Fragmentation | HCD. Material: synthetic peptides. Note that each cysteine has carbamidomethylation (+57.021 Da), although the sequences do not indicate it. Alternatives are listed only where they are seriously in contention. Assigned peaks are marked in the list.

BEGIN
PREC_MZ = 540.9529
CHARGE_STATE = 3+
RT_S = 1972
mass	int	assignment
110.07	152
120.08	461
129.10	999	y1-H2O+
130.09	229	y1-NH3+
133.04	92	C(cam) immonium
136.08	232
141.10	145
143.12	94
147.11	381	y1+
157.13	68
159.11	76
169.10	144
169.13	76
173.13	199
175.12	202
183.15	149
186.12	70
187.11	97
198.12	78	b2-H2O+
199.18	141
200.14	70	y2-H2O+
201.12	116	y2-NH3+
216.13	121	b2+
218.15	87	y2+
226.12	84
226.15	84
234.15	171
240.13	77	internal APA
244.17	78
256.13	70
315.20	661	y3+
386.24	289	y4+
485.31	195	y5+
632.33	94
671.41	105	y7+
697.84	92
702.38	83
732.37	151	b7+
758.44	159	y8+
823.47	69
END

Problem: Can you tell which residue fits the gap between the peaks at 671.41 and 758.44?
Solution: Gap of 87.03 observed, consistent with residue mass 87.03 for serine (S).

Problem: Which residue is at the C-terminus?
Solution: That is lysine (K).

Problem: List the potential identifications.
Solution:
  SKCSVGLMSSVVAPAK - confident, 99%